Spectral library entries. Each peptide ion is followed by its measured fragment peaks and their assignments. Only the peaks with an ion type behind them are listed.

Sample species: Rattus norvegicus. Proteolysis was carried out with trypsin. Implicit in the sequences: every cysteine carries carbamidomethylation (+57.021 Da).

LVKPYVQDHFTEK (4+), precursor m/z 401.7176
m/z 101.071 I 1 imm(Q) / m/z 101.108 I 1 imm(K) / m/z 102.055 I 2 imm(E) / m/z 110.072 I 13 imm(H) / m/z 120.081 I 7 imm(F) / m/z 129.102 I 100 y1-18 / m/z 130.086 I 9 y1-17 / m/z 136.076 I 11 imm(Y) / m/z 147.113 I 8 y1 / m/z 185.165 I 7 a2
m/z 258.145 I 4 y2-18 / m/z 276.155 I 2 y2 / m/z 360.191 I 3 internal PYV / m/z 377.202 I 4 y3 / m/z 381.152 I 2 internal QDH / m/z 389.219 I 1 internal KPY / m/z 444.200 I 2 y7-17^2 / m/z 480.220 I 1 internal VQDH / m/z 502.246 I 1 y8^2 / m/z 524.272 I 4 y4
m/z 528.221 I 1 internal QDHF / m/z 583.777 I 1 y9^2 / m/z 603.277 I 2 internal PYVQD / m/z 632.302 I 2 y10^2 / m/z 661.330 I 5 y5 / m/z 740.341 I 1 internal PYVQDH / m/z 776.358 I 3 y6 / m/z 886.404 I 1 y7-18 / m/z 887.395 I 3 y7-17 / m/z 904.415 I 4 y7
m/z 1003.484 I 4 y8 / m/z 1166.548 I 2 y9
Probability: 0.99

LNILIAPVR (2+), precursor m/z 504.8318
m/z 175.119 I 24 y1 / m/z 200.140 I 22 a2 / m/z 211.108 I 18 b2-17 / m/z 228.134 I 100 b2 / m/z 341.218 I 18 b3 / m/z 354.214 I 29 y3-17 / m/z 371.240 I 9 y3 / m/z 442.276 I 31 y4 / m/z 555.360 I 61 y5 / m/z 668.446 I 51 y6
m/z 781.530 I 12 y7
Probability: 0.99

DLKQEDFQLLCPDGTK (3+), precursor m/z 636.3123
m/z 101.071 I 22 imm(Q) / m/z 102.055 I 2 imm(E) / m/z 120.081 I 100 imm(F) / m/z 129.102 I 46 y1-18 / m/z 130.086 I 7 y1-17 / m/z 133.043 I 19 imm(C(cam)) / m/z 147.113 I 11 y1 / m/z 201.123 I 43 a2 / m/z 213.087 I 7 internal PD / m/z 229.119 I 7 b2
m/z 230.149 I 2 y2-18 / m/z 235.107 I 5 internal DF-28 / m/z 248.160 I 4 y2 / m/z 258.108 I 3 internal QE / m/z 263.103 I 3 internal DF / m/z 270.108 I 7 internal PDG / m/z 274.122 I 4 internal LC / m/z 276.134 I 6 internal FQ / m/z 287.171 I 3 y3-18 / m/z 305.182 I 37 y3
m/z 339.202 I 3 b3-18 / m/z 355.125 I 2 internal QED-18 / m/z 357.213 I 4 b3 / m/z 365.174 I 3 b6^2 / m/z 371.156 I 8 internal PDGT / m/z 373.117 I 7 internal CPD / m/z 373.136 I 3 internal QED / m/z 386.204 I 3 internal KQE / m/z 420.209 I 6 y4 / m/z 430.140 I 3 internal CPDG
m/z 467.260 I 4 b4-18 / m/z 468.244 I 3 b4-17 / m/z 485.271 I 4 b4 / m/z 499.252 I 10 y5-18 / m/z 501.230 I 10 internal KQED / m/z 517.262 I 65 y5 / m/z 520.203 I 2 internal QEDF / m/z 614.314 I 7 b5 / m/z 659.283 I 8 y6-18 / m/z 660.266 I 7 y6-17
m/z 677.292 I 32 y6 / m/z 711.329 I 4 b6-18 / m/z 712.318 I 3 b6-17 / m/z 729.342 I 26 b6 / m/z 790.375 I 21 y7 / m/z 859.383 I 3 b7-17 / m/z 876.415 I 5 b7 / m/z 903.460 I 13 y8 / m/z 987.437 I 3 b8-17 / m/z 1004.464 I 6 b8
m/z 1014.494 I 3 y9-17
Probability: 0.99

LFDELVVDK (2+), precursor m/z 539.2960
m/z 102.055 I 10 imm(E) / m/z 120.081 I 100 imm(F) / m/z 129.102 I 8 y1-18 / m/z 130.087 I 6 y1-17 / m/z 147.113 I 13 y1 / m/z 185.165 I 3 internal LV-28 / m/z 213.160 I 3 internal LV / m/z 217.082 I 3 internal DE-28 / m/z 233.165 I 31 a2 / m/z 235.108 I 4 internal FD-28
m/z 243.134 I 5 internal EL / m/z 244.128 I 3 y2-18 / m/z 245.077 I 25 internal DE / m/z 261.159 I 4 b2 / m/z 262.140 I 19 y2 / m/z 263.103 I 7 internal FD / m/z 358.161 I 30 internal DEL / m/z 361.208 I 18 y3 / m/z 392.145 I 7 internal FDE / m/z 457.229 I 11 internal DELV
m/z 460.277 I 7 y4 / m/z 505.229 I 4 b4 / m/z 573.360 I 3 y5 / m/z 702.403 I 4 y6 / m/z 817.430 I 10 y7 / m/z 964.494 I 4 y8
Probability: 0.99

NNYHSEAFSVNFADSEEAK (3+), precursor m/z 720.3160
m/z 102.055 I 4 imm(E) / m/z 110.072 I 19 imm(H) / m/z 120.081 I 100 imm(F) / m/z 129.102 I 14 y1-18 / m/z 130.086 I 6 y1-17 / m/z 136.076 I 2 imm(Y) / m/z 147.113 I 11 y1 / m/z 159.113 I 14 internal SV-28 / m/z 169.097 I 2 internal SV-18 / m/z 187.108 I 7 internal SV
m/z 189.087 I 3 internal SE-28 / m/z 200.140 I 3 y2-18 / m/z 201.087 I 3 internal EA / m/z 214.119 I 4 internal VN / m/z 217.082 I 6 internal SE / m/z 218.150 I 14 y2 / m/z 225.098 I 6 internal HS / m/z 229.093 I 8 b2 / m/z 234.124 I 12 internal NF-28 / m/z 259.092 I 3 internal EE
m/z 262.119 I 6 internal NF / m/z 329.182 I 11 y3-18 / m/z 346.124 I 5 internal SEE / m/z 347.192 I 9 y3 / m/z 354.140 I 3 internal HSE / m/z 392.157 I 6 b3 / m/z 476.235 I 4 y4 / m/z 501.221 I 3 a4 / m/z 516.712 I 4 b9-18^2 / m/z 529.214 I 6 b4
m/z 563.268 I 15 y5 / m/z 616.246 I 5 b5 / m/z 678.294 I 17 y6 / m/z 727.278 I 4 b6-18 / m/z 745.293 I 8 b6 / m/z 749.330 I 19 y7 / m/z 799.298 I 7 b7-17 / m/z 816.327 I 17 b7 / m/z 896.398 I 10 y8 / m/z 963.393 I 8 b8
m/z 993.417 I 6 y9-17 / m/z 1010.440 I 12 y9 / m/z 1032.415 I 11 b9-18 / m/z 1050.426 I 4 b9 / m/z 1131.483 I 3 b10-18
Probability: 0.99